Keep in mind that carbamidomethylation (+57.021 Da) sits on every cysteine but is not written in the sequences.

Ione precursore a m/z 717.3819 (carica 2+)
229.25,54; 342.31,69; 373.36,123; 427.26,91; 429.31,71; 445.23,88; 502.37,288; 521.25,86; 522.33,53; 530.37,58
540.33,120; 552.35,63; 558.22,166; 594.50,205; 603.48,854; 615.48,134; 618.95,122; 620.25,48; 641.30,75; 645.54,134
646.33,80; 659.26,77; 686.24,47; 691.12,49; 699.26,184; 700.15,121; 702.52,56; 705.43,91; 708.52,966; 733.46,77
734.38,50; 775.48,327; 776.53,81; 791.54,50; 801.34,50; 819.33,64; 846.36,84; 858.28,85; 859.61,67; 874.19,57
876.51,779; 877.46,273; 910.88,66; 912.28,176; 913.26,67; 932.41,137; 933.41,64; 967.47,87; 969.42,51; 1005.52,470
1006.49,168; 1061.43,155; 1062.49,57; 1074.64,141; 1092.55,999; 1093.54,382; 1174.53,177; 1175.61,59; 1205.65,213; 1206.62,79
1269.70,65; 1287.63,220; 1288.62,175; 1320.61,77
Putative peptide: IDISETCIELLK 0.99
Elemental formula: C62H108N14O22S
Precursor error: +0.6 ppm
Matched intensity: 79%
Cleavages seen: 11 of 11
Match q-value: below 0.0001
Matched peaks: y9 1092.55, precursor-H2O²⁺ 708.52, y10²⁺ 603.48, y7 876.51, y8 1005.52, y9 M+1 1093.54, y6 775.48, y4 502.37, y7 M+1 877.46, b11 1287.63, y10 1205.65, y10-H2O²⁺ 594.50, b10 1174.53, b11 M+1 1288.62, y8 M+1 1006.49, b5 558.22, b9 1061.43, y9-H2O 1074.64, b8 932.41, y5 615.48, y3 373.36, b5-H2O 540.33, y6 M+1 776.53, y10 M+1 1206.62, b6 659.26, y11 1320.61, b6-H2O 641.30, b4 429.31, b3 342.31, b11-H2O 1269.70, b7 819.33, b8 M+1 933.41, b10 M+1 1175.61, a5 530.37, b9 M+1 1062.49, b2 229.25, b7-H2O 801.34

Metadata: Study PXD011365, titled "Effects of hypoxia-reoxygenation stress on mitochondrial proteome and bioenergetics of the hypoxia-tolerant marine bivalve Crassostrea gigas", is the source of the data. Source organism: Magallana gigas. Sample conditions: material: gill mitochondria; extract: phosphoprotein-enriched mitochondrial proteins. Proteins were subjected to digestion with trypsin. MS2 resolution: low (0.5 m/z tolerance).